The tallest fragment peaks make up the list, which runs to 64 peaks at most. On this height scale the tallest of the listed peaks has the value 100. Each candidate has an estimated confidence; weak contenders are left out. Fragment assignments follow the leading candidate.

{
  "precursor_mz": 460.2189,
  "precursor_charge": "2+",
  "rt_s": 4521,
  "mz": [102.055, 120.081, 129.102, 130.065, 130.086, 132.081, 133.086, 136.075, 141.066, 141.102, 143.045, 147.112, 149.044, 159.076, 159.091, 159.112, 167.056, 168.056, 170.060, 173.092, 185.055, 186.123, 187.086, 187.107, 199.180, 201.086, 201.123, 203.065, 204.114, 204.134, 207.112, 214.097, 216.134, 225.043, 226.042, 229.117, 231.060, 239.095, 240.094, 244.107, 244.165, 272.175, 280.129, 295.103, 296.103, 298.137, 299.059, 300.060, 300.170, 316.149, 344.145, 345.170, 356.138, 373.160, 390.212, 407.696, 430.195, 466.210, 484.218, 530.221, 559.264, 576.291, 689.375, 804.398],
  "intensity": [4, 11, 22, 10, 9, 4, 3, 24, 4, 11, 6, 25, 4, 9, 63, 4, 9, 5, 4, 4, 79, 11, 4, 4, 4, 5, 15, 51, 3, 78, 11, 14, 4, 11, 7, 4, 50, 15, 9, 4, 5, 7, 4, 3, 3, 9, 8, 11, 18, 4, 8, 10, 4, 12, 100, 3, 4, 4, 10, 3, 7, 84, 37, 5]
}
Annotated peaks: 129.102 = y1-H2O, 130.086 = y1-NH3, 147.112 = y1, 159.091 = immonium W, 186.123 = y2-H2O, 187.107 = y2-NH3, 201.123 = int(DL-CO), 203.065 = a2, 204.134 = y2, 229.117 = int(DL), 231.060 = b2, 244.107 = int(WG), 272.175 = int(LW-CO), 300.170 = int(LW), 316.149 = a3, 344.145 = b3, 390.212 = y3, 530.221 = b4, 559.264 = y4-NH3, 576.291 = y4, 689.375 = y5, 804.398 = y6
Best candidate: DDLWWGK
Probability correct: 99%
Other contenders: none in contention
Monoisotopic mass: 918.4236 Da | Intensity explained: 62% | Observed mass: 918.423 Da | Residues the ladder does not order: none

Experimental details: Biological source: Marchantia polymorpha. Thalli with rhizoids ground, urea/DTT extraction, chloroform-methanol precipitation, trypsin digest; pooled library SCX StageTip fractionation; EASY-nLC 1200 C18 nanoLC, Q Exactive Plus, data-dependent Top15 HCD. enzyme=trypsin. Run on Q Exactive Plus, fragmented with HCD.